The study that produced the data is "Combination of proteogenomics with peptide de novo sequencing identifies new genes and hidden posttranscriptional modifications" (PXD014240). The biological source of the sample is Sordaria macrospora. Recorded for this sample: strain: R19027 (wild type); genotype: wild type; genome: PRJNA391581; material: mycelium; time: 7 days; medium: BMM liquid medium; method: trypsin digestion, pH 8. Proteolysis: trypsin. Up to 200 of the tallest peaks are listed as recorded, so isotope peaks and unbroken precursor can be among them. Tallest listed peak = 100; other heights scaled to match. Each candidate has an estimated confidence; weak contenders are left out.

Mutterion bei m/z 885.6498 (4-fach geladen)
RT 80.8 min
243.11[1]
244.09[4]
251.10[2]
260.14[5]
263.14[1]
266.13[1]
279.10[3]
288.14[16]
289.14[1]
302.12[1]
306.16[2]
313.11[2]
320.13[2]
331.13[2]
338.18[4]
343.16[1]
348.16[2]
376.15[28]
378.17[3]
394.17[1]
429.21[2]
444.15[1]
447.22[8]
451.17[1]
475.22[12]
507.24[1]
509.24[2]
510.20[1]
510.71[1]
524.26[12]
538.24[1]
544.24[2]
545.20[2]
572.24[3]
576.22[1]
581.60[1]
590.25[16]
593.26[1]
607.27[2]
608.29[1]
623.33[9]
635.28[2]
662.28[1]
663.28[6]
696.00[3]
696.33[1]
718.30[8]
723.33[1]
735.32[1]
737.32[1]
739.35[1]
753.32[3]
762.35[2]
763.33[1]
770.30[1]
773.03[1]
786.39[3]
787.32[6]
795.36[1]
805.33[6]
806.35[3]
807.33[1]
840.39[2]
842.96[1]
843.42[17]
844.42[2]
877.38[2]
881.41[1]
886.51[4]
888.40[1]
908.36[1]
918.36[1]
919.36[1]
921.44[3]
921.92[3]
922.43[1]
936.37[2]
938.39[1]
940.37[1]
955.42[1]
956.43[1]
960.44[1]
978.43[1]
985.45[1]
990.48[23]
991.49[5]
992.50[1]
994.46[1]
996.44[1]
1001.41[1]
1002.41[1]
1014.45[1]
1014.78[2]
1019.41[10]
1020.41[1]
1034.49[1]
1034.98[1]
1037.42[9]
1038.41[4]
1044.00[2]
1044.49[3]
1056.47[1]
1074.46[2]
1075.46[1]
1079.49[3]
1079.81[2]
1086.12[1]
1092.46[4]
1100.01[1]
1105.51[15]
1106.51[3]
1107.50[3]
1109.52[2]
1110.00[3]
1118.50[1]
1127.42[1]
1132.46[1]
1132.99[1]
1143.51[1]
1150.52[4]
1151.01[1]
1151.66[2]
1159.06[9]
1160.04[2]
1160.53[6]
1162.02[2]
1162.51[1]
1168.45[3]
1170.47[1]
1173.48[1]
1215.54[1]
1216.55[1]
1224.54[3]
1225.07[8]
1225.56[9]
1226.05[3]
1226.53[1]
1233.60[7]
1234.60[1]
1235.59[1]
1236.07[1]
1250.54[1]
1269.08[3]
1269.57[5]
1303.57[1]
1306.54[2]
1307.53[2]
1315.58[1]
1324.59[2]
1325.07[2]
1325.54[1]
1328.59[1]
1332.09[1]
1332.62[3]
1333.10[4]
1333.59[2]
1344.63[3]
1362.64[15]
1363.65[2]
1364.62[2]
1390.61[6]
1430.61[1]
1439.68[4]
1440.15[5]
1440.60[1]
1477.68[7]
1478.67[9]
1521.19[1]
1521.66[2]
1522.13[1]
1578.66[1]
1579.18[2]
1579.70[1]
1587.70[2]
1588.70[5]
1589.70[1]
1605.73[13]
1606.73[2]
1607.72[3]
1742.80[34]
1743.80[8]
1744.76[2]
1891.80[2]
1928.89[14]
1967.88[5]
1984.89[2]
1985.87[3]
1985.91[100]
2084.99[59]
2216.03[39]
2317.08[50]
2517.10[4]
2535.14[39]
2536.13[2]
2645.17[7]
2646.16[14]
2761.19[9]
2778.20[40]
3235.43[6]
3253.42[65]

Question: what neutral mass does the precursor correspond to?
It is 3538.570 Da, since (m/z − 1.00728) × 4 gives that value.

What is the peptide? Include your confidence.
MGVPDYVDQSMTMVGSVHQDEKDFGYVWYR
How sure: confident

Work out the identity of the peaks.
1985.91: y16
2084.99: y17
2317.08: y19
2778.20: y23
2535.14: y21
2216.03: y18
1742.80: y13
376.15: int. PDY
990.48: y7
843.42: y6
288.14: b3
590.25: int. PDYVD
1105.51: y8
1362.64: y10
1928.89: y15
2646.16: y22-NH3
1605.73: y12
475.22: int. VPDY
524.26: y3
1159.06: y19(2+)
1478.67: y11 isotope
2761.19: y23-NH3
623.33: y4
718.30: int. PDYVDQ
1743.80: y13 isotope
1477.68: y11
2645.17: y22-H2O
1233.60: y9
3235.43: y27-NH3
663.28: b6
1588.70: y12-NH3
1967.88: y16-H2O
991.49: y7 isotope
260.14: a3
244.09: int. DQ
2517.10: y21-H2O
1150.52: y19-NH3(2+)
1092.46: b10
338.18: y2
786.39: y5
1106.51: y8 isotope
921.44: y14(2+)
279.10: int. DY
1224.54: y20(2+)
1344.63: y10-H2O
378.17: int. DYV
331.13: int. DQS
313.11: int. DQS-H2O
1306.54: b12-H2O
1606.73: y12 isotope
844.42: y6 isotope
251.10: int. DY-CO
1307.53: b12-H2O isotope
2536.13: y21 isotope
1074.46: b10-H2O
1587.70: y12-H2O
762.35: b7
635.28: a6
320.13: int. SMT
877.38: b8
1363.65: y10 isotope
263.14: int. YV
739.35: y11(2+)
302.12: int. SMT-H2O
992.50: y7 2nd isotope
266.13: int. HQ
343.16: int. VDQ
881.41: prec-NH3(4+)
1234.60: y9 isotope
608.29: y9-H2O(2+)
1589.70: y12-NH3 isotope
507.24: y3-NH3
581.60: y13(3+)
1034.49: y17-NH3(2+)
1151.01: y19-NH3(2+) isotope
1075.46: b10-H2O isotope
888.40: y22(3+)
1100.01: y18-NH3(2+)
1215.54: y20-H2O(2+)
451.17: int. SMTM
773.03: y19(3+)
1332.09: y22(2+)